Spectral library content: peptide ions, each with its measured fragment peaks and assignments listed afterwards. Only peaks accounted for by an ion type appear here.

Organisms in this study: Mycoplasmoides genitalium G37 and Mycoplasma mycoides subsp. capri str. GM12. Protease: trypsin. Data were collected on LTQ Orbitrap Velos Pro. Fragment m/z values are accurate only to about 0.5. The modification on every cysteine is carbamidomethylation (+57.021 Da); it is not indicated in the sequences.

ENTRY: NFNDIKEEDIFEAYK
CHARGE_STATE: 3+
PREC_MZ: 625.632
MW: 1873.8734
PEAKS
  (234.09,0.072) (a2)
  (262.09,0.043) (b2)
  (510.26,0.054) (y4)
  (604.34,0.040) (b5)
  (657.35,0.171) (y5)
  (770.51,0.042) (y6)
  (807.27,0.086) (y13²⁺)
  (885.52,0.033) (y7)
  (990.52,0.042) (b8)
  (1105.52,0.090) (b9)
  (1384.85,0.131) (y11)
  (1499.85,0.122) (y12)
  (1596.86,0.076) (y13-NH3)
  (1613.85,1.000) (y13)
  (1761.02,0.158) (y14)
Chance of being right: 0.99

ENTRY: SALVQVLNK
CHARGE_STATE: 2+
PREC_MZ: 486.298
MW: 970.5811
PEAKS
  (261.17,0.266) (y2)
  (272.17,0.172) (b3)
  (371.26,0.282) (b4)
  (374.26,0.135) (y3)
  (407.67,0.187) (y7²⁺)
  (473.34,0.150) (y4)
  (598.43,0.200) (b6)
  (601.43,0.664) (y5)
  (700.51,0.572) (y6)
  (711.60,0.387) (b7)
  (796.52,0.210) (y7-NH3)
  (813.68,1.000) (y7)
  (825.60,0.177) (b8)
Chance of being right: 0.99